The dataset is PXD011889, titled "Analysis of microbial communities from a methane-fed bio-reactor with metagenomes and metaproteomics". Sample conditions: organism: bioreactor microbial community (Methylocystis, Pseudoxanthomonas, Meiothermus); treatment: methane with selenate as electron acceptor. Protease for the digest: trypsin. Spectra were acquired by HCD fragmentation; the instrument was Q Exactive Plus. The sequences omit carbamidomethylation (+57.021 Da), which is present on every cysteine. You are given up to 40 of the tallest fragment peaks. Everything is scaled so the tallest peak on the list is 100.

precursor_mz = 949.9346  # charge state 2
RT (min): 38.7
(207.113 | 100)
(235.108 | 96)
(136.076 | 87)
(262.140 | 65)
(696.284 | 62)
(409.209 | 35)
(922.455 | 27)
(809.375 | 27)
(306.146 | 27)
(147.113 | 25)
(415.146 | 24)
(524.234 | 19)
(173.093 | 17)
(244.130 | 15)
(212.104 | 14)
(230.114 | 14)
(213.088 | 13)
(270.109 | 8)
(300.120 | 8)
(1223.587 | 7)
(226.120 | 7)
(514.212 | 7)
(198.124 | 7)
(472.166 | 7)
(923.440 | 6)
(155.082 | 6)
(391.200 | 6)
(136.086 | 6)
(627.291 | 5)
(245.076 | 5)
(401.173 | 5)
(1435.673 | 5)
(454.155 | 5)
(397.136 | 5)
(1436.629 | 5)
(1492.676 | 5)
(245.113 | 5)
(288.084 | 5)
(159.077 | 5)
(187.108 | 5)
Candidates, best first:
1. AYATGPDSDVLIGDDFN[+0.9840]K | very strong, 98%
Modifications: deamidation on N17
Calculated mass: 1897.8582 Da
Mass error: -1.8 ppm
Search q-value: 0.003
Neutral mass: 1897.855 Da
Explained peaks: immonium Y at 136.076, y1 at 147.113, internal GP at 155.082, internal TG at 159.077, internal AT at 173.093, a2 at 207.113, internal ATG-H2O at 212.104, internal PD at 213.088, internal ATG at 230.114, b2 at 235.108, y2-H2O at 244.130, y2-NH3 at 245.113, y2 at 262.140, internal GPD at 270.109, internal GDD at 288.084, internal PDS at 300.120, b3 at 306.146, y3-H2O at 391.200, y3 at 409.209, internal PDSD at 415.146, internal PDSDV at 514.212, y4 at 524.234, y6 at 696.284, y7 at 809.375, y8 at 922.455, y11 at 1223.587, y13 at 1435.673, y14 at 1492.676